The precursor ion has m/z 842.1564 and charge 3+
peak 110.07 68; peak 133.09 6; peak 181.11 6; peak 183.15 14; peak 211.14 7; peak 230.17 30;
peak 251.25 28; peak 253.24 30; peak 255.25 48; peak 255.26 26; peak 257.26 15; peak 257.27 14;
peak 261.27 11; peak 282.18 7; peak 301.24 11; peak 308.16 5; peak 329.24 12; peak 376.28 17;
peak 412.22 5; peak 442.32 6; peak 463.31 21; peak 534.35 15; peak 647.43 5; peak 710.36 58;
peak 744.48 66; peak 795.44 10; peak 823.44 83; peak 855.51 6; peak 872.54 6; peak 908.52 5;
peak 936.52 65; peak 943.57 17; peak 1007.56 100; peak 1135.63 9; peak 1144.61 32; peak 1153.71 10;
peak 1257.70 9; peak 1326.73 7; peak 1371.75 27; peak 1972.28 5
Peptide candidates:
1. [+229.1629]-SYTELIAHLNPIAQPLASK[+229.1629] 0.99
Modified residues: a TMT 6/10/11-plex tag on the N-terminus and a TMT 6/10/11-plex tag on K19 | Molecular formula: C110[13C]8H192N26[15N]2O32 | Calculated monoisotopic mass: 2523.4467 Da | Matched intensity: 73% | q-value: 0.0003 | Species: Cyprinodon variegatus | Neutral mass: 2523.447 Da
Annotation:
ion	m/z
y1+	376.28
y2+	463.31
y3+	534.35
y4+	647.43
y5+	744.48
y6+	872.54
y7+	943.57
y9+	1153.71
b4+	710.36
b5+	823.44
b6+	936.52
b7+	1007.56
b8+	1144.61
b9+	1257.70
b10+	1371.75
y6-NH3+	855.51
a5+	795.44
a6+	908.52
int(PI-CO)	183.15
int(PI)	211.14
int(PIA)	282.18
immonium H	110.07
intact tag	230.17

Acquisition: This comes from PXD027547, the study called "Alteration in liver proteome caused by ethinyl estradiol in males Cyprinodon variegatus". organism=Cyprinodon variegatus. The protease here was trypsin. Mass spectrometer used: LTQ Orbitrap Elite.